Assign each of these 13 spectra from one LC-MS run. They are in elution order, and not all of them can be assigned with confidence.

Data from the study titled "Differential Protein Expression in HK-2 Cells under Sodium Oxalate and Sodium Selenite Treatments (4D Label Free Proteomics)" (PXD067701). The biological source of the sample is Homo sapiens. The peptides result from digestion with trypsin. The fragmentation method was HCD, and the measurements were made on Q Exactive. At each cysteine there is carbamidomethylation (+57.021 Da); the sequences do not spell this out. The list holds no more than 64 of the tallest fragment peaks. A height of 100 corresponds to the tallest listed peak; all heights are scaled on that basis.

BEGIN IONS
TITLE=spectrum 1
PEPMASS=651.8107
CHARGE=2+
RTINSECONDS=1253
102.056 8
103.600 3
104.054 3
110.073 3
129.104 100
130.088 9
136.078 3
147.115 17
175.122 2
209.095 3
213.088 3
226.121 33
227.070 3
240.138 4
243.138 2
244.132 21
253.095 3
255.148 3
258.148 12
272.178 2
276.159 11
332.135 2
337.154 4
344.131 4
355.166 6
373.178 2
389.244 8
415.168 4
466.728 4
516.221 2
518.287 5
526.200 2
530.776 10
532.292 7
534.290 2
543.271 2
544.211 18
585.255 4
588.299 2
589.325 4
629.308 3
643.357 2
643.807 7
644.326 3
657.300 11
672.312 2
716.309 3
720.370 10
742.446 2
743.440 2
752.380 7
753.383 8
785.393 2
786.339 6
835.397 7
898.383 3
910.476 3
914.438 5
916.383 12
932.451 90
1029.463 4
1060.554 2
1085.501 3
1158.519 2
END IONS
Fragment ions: no ion series assigned
Match: none found

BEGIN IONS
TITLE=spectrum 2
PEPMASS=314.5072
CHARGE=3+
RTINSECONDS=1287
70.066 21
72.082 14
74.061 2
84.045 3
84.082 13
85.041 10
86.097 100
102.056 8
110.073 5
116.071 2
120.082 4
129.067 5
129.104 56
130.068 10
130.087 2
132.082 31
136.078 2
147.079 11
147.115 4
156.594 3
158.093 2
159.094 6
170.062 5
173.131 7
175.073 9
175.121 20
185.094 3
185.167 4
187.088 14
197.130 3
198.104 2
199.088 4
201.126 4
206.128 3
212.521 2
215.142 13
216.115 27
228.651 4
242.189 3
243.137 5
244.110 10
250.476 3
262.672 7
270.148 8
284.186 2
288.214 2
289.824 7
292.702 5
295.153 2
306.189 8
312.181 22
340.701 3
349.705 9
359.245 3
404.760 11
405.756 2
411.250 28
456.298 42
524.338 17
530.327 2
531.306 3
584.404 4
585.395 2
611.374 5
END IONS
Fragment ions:
m/z 72.082: imm(V)
m/z 86.097: imm(L/I)
m/z 110.073: imm(H)
m/z 147.079: internal SS-CO
m/z 156.594: y2++
m/z 158.093: y1-NH3
m/z 159.094: imm(W)
m/z 173.131: internal SL-CO
m/z 175.073: internal SS
m/z 175.121: y1
m/z 201.126: internal SL
m/z 206.128: y3++
m/z 216.115: a2
m/z 244.110: b2
m/z 262.672: y4++
m/z 295.153: y2-NH3
m/z 306.189: y5++
m/z 312.181: y2
m/z 340.701: y6-H2O++
m/z 349.705: y6++
m/z 411.250: y3
m/z 524.338: y4
m/z 611.374: y5
Match: GWSSLVHR, probability 0.99
Theoretical neutral mass: 940.4879 Da; Matched intensity: 49%; From protein: Mitofusin-1 (MFN1, Q8IWA4)

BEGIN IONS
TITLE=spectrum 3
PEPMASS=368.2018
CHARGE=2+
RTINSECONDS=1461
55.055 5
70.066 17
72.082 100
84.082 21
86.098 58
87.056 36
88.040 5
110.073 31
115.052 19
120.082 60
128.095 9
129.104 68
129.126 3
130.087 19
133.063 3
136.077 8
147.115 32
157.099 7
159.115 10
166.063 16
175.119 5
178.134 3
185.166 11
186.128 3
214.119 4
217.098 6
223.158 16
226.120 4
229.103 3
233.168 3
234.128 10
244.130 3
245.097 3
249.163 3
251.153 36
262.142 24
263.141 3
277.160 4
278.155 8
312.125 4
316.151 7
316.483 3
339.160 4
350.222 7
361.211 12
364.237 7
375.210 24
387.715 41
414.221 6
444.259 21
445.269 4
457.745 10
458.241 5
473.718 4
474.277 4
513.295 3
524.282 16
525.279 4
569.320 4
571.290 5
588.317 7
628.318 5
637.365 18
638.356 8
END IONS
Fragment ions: no ion series assigned
Match: not identified

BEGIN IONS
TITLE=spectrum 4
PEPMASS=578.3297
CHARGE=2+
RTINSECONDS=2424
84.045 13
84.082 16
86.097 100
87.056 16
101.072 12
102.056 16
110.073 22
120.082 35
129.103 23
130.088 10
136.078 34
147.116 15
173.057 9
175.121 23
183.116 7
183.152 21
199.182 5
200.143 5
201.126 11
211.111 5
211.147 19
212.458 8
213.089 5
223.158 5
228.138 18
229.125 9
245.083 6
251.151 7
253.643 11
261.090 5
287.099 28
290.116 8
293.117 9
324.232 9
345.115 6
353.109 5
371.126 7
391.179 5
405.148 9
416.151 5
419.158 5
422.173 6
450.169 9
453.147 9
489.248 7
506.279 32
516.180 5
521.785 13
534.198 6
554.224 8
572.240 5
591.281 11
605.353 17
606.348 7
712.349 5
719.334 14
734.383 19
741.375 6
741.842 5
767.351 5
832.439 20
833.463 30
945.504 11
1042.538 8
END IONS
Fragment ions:
m/z 84.045: imm(E-H2O)
m/z 86.097: imm(L/I)
m/z 101.072: imm(Q)
m/z 102.056: imm(E)
m/z 175.121: y1
m/z 183.152: a2
m/z 211.147: b2
m/z 324.232: b3
m/z 521.785: y9++
m/z 591.281: y5
m/z 719.334: y6
m/z 832.439: y7
m/z 945.504: y8
Match: LPLLQAETDR, probability 0.85
Theoretical neutral mass: 1154.6295 Da; Matched intensity: 33%; From protein: NADH dehydrogenase [ubiquinone] 1 alpha subcomplex subunit 13 (NDUFA13, Q9P0J0)

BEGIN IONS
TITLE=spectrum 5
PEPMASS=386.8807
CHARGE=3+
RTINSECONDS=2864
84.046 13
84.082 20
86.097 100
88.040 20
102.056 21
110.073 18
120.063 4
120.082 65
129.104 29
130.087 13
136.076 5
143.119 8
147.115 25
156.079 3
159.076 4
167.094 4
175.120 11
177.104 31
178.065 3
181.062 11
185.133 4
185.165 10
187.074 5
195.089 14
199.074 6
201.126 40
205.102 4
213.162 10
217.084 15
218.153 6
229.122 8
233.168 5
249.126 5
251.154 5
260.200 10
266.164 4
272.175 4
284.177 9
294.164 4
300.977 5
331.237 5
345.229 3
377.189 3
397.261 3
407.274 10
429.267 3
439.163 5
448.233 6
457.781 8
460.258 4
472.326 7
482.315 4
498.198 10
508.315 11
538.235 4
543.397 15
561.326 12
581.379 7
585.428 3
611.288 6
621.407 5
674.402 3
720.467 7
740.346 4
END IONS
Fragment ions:
m/z 84.046: imm(E-H2O)
m/z 84.082: imm(K-NH3)
m/z 86.097: imm(L/I)
m/z 88.040: a1
m/z 102.056: imm(E)
m/z 110.073: imm(H)
m/z 120.082: imm(F)
m/z 129.104: y1-H2O
m/z 130.087: y1-NH3
m/z 147.115: y1
m/z 167.094: internal GH-CO
m/z 185.165: internal VL-CO
m/z 187.074: internal EG
m/z 195.089: internal GH
m/z 213.162: internal VL
m/z 217.084: a2
m/z 249.126: internal TF
m/z 260.200: y2
m/z 407.274: y3
m/z 429.267: y7++
m/z 439.163: b4
m/z 457.781: y8++
m/z 508.315: y4
m/z 538.235: b5
m/z 621.407: y5
m/z 720.467: y6
Match: DEGHVLTFLK, probability 0.99
Theoretical neutral mass: 1157.6081 Da; Matched intensity: 61%; From protein: Sulfhydryl oxidase 2 (QSOX2, Q6ZRP7)

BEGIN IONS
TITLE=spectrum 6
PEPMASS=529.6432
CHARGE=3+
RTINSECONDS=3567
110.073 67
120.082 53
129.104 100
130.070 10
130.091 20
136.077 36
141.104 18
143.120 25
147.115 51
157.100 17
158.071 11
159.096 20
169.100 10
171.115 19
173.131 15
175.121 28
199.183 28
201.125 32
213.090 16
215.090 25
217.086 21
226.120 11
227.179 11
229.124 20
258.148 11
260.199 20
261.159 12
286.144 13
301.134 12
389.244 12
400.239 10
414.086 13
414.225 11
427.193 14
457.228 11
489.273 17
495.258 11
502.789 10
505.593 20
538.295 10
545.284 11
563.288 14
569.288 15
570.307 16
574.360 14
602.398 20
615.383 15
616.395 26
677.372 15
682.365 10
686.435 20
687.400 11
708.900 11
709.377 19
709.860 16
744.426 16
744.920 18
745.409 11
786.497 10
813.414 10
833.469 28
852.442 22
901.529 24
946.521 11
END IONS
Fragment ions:
m/z 110.073: imm(H)
m/z 129.104: y1-H2O
m/z 130.070: y2-NH3++
m/z 130.091: y1-NH3
m/z 143.120: a2
m/z 147.115: y1
m/z 171.115: b2
m/z 258.148: a3
m/z 286.144: b3
m/z 389.244: y3
m/z 502.789: y8++
m/z 708.900: y12++
m/z 744.426: y13++
Match: VADILAHEIHVLEK, probability 0.90
Theoretical neutral mass: 1585.8828 Da; Matched intensity: 29%; From protein: Serum paraoxonase/arylesterase 2 (PON2, Q15165)

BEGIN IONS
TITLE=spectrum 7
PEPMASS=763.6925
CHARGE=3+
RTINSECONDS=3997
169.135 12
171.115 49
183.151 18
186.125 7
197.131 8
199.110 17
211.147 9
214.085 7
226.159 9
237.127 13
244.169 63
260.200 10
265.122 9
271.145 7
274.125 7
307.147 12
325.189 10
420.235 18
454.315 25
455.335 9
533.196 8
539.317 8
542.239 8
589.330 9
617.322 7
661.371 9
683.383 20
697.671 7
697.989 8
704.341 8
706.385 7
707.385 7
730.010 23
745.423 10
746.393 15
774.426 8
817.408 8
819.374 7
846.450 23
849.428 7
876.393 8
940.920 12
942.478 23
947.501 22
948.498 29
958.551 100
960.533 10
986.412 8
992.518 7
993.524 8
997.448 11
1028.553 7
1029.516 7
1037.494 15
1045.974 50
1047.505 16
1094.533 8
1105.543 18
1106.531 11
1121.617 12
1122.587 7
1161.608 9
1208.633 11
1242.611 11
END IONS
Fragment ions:
m/z 171.115: a2
m/z 199.110: b2
m/z 260.200: y2
m/z 730.010: y18+++
m/z 876.393: y14++
m/z 940.920: y15++
m/z 942.478: y8
m/z 997.448: y16++
m/z 1045.974: y17++
m/z 1105.543: y9
m/z 1242.611: y10
Match: TPPLEDSCFHYGFNSNYLK, probability 0.90
Theoretical neutral mass: 2288.0208 Da; Matched intensity: 24%; From protein: Epoxide hydrolase 1 (EPHX1, P07099)

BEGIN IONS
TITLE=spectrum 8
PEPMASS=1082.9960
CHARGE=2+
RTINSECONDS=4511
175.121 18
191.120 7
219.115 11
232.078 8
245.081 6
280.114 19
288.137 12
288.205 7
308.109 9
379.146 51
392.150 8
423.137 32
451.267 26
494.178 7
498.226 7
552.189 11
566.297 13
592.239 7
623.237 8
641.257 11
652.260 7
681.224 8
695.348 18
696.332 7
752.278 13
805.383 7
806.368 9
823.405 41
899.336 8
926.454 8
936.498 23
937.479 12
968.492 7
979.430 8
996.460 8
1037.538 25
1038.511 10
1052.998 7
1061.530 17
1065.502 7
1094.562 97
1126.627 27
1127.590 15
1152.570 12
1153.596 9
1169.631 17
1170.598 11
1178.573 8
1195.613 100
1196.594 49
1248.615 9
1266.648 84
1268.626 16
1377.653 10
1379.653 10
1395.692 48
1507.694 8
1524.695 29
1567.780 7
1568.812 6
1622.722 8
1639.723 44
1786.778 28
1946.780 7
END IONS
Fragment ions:
m/z 175.121: y1
m/z 191.120: a2
m/z 219.115: b2
m/z 232.078: internal AC
m/z 245.081: internal DE
m/z 280.114: internal CF-CO
m/z 288.205: y2
m/z 308.109: internal CF
m/z 379.146: b3
m/z 392.150: internal FDE
m/z 423.137: internal CFD
m/z 451.267: y3
m/z 494.178: internal ACFD
m/z 566.297: y4
m/z 623.237: b5-H2O
m/z 641.257: b5
m/z 695.348: y5
m/z 752.278: b6-H2O
m/z 805.383: y6-H2O
m/z 806.368: y6-NH3
m/z 823.405: y6
m/z 899.336: b7
m/z 936.498: y7
m/z 1037.538: y8
m/z 1094.562: y9
m/z 1178.573: y10-NH3
m/z 1195.613: y10
m/z 1248.615: y11-H2O
m/z 1266.648: y11
m/z 1395.692: y12
m/z 1507.694: y13-NH3
m/z 1622.722: y14-NH3
Match: FACFDEEATGTIQEDYLR, probability 0.99
Theoretical neutral mass: 2163.9419 Da; Matched intensity: 63%

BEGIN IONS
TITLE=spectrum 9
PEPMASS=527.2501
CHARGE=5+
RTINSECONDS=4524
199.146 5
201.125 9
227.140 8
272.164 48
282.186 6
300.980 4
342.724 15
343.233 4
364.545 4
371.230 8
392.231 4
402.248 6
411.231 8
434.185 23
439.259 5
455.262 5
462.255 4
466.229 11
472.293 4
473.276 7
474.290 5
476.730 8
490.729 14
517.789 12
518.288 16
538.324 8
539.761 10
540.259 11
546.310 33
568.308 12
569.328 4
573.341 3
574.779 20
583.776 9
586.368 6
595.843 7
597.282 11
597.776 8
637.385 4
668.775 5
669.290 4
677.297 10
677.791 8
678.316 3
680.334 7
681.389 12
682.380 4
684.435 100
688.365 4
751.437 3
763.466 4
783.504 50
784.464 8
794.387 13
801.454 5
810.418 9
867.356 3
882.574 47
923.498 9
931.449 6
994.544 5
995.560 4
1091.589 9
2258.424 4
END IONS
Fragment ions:
m/z 402.248: y3
m/z 434.185: b7++
m/z 466.229: y7++
m/z 490.729: b8++
m/z 539.761: y8++
m/z 540.259: b9++
m/z 574.779: b10-H2O++
m/z 583.776: b10++
m/z 597.282: y9++
m/z 668.775: y10-NH3++
m/z 677.297: y10++
m/z 680.334: y5
m/z 794.387: y6
m/z 867.356: b7
m/z 931.449: y7
Match: GIHFCHDLVSLCN[+0.9840]FHNYDNLR, probability 0.40

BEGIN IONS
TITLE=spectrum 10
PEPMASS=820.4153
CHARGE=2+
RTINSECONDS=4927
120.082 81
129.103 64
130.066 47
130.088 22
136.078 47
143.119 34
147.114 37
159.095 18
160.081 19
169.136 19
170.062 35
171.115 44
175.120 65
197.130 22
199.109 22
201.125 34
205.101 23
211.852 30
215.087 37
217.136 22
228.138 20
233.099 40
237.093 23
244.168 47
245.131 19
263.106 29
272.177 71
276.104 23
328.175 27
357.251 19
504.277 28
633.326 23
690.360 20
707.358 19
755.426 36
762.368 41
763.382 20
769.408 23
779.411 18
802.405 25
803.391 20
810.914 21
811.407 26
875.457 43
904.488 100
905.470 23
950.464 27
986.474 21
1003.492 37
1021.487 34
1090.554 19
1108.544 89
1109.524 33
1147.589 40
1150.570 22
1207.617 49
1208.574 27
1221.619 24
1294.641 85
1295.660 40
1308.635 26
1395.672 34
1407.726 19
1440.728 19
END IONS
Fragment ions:
m/z 120.082: imm(F)
m/z 175.120: y1
m/z 205.101: a2
m/z 215.087: b2-H2O
m/z 233.099: b2
m/z 328.175: b3-H2O
m/z 504.277: y4
m/z 633.326: y5
m/z 762.368: y6
m/z 811.407: prec-H2O++
m/z 875.457: y7
m/z 986.474: y8-NH3
m/z 1150.570: y9
m/z 1207.617: y10
m/z 1294.641: y11
m/z 1407.726: y12
Match: MTISGFQIEETIDR, probability 0.99
Theoretical neutral mass: 1638.7923 Da; Matched intensity: 29%; From protein: Annexin A5 (ANXA5, P08758)

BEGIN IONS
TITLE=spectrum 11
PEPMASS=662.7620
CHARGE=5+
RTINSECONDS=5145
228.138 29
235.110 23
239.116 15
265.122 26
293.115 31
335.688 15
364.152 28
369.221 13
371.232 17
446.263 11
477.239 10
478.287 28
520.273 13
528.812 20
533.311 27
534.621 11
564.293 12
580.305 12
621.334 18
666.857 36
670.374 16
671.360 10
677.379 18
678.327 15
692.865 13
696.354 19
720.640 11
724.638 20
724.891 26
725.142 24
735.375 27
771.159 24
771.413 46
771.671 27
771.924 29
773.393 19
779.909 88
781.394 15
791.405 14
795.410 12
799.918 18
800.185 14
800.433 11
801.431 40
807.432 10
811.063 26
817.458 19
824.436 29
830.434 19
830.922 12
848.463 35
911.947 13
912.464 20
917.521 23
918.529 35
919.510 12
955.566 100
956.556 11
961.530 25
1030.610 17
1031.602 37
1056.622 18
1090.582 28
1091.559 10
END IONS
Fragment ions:
m/z 228.138: b2
m/z 335.688: y6++
m/z 533.311: y5
m/z 534.621: y15+++
m/z 580.305: y16+++
m/z 670.374: y6
m/z 671.360: b12-NH3++
m/z 696.354: y13++
m/z 801.431: y15++
m/z 817.458: y7
m/z 919.510: y17++
Match: LNSVQSSERPLFLVHPIEGSTTVFHSLASR isolated at M+1, probability 0.20 or LN[+0.9840]SVQSSERPLFLVHPIEGSTTVFHSLASR, probability 0.05 or LNSVQ[+0.9840]SSERPLFLVHPIEGSTTVFHSLASR, probability 0.05

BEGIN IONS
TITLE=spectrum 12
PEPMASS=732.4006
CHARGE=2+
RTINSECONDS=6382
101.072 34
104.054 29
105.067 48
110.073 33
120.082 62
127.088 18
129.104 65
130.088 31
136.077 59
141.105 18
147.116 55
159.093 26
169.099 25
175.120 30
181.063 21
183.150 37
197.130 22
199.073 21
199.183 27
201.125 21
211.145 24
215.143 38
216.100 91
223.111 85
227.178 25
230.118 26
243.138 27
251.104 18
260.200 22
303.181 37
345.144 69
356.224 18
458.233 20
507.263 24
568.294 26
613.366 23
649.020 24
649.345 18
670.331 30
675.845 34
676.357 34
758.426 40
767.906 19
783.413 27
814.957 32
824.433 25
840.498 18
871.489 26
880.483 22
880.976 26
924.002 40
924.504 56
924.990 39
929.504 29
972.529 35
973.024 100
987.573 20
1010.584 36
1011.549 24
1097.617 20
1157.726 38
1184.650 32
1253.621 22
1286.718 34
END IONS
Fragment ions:
m/z 101.072: imm(Q)
m/z 104.054: imm(M)
m/z 129.104: y1-H2O
m/z 130.088: y1-NH3
m/z 136.077: imm(Y)
m/z 147.116: y1
m/z 159.093: imm(W)
m/z 183.150: a2
m/z 211.145: b2
m/z 507.263: y4
m/z 568.294: b5
m/z 670.331: y5
m/z 675.845: y11++
m/z 783.413: y6
m/z 1253.621: y10
Match: LPGWNLIYTMQK, probability 0.99
Theoretical neutral mass: 1462.7643 Da; Matched intensity: 24%; From protein: ATP-dependent RNA helicase A (DHX9, Q08211)

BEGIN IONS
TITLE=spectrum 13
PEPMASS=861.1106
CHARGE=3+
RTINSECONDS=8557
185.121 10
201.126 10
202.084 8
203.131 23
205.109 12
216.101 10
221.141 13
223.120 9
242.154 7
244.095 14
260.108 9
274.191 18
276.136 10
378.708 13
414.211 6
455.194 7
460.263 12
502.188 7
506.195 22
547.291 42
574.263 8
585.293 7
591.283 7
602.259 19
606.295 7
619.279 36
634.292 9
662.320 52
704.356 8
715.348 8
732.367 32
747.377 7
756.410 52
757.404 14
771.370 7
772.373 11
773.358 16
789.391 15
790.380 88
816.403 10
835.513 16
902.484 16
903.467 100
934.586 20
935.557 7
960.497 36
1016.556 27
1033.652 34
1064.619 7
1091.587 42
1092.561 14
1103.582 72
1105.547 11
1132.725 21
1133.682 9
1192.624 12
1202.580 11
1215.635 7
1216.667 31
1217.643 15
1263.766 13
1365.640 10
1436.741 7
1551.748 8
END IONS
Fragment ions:
m/z 201.126: internal LS
m/z 216.101: internal QD-CO
m/z 242.154: internal QL
m/z 244.095: internal QD
m/z 274.191: y2
m/z 276.136: internal FQ
m/z 460.263: y4
m/z 506.195: b4
m/z 547.291: y5
m/z 591.283: a5
m/z 602.259: b5-NH3
m/z 619.279: b5
m/z 662.320: y6
m/z 715.348: b6-NH3
m/z 732.367: b6
m/z 771.370: b7-H2O
m/z 772.373: y7-H2O
m/z 773.358: y7-NH3
m/z 789.391: b7
m/z 790.380: y7
m/z 902.484: b8
m/z 903.467: y8
m/z 1016.556: y9
m/z 1103.582: y10
m/z 1202.580: b11
m/z 1216.667: y11
m/z 1365.640: b12
m/z 1436.741: y13
Match: N[+0.9840]DFQLIGIQDGYLSLLQDSGEVR, probability 0.85 or NDFQ[+0.9840]LIGIQDGYLSLLQDSGEVR, probability 0.10
Theoretical neutral mass: 2580.2708 Da; Matched intensity: 58%; From protein: Eukaryotic translation initiation factor 5A-1 (EIF5A, P63241)